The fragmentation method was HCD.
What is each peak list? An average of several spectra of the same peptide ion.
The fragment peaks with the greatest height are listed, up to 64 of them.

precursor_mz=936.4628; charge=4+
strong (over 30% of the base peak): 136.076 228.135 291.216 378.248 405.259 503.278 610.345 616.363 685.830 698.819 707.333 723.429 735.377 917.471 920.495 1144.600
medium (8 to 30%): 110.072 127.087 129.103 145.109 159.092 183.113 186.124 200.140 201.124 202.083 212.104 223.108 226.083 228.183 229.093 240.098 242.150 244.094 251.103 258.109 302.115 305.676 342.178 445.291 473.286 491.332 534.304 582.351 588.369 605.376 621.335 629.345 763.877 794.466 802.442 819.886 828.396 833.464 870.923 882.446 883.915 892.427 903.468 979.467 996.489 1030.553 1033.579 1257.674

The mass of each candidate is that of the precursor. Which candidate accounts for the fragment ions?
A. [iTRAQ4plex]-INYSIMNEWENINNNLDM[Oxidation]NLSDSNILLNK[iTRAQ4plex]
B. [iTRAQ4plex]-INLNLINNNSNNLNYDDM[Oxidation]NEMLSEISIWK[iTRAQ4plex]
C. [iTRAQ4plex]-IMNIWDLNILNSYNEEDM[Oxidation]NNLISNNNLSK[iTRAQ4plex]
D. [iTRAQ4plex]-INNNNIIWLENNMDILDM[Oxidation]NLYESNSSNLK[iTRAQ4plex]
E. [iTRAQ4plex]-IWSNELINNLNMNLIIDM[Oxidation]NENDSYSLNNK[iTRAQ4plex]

Answer: C

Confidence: 99%
Peaks accounted for: 136.076 (imm Y) | 145.109 (intact tag) | 159.092 (imm W) | 183.113 (int(IS-H2O)) | 200.140 (int(NI-CO)) | 201.124 (int(IS)) | 202.083 (int(NS)) | 223.108 (int(SY-CO)) | 226.083 (int(NE-H2O)) | 228.135 (int(NI)) | 229.093 (int(NN)) | 244.094 (int(NE)) | 251.103 (int(SY)) | 291.216 (y1) | 302.115 (int(WD)) | 342.178 (int(NNL)) | 378.248 (y2) | 491.332 (y3) | 503.278 (b3) | 588.369 (a4) | 605.376 (y4) | 616.363 (b4) | 802.442 (b5) | 833.464 (y6) | 903.468 (y7-NH3) | 917.471 (b6) | 920.495 (y7) | 1030.553 (b7) | 1033.579 (y8) | 1144.600 (b8) | 1257.674 (b9)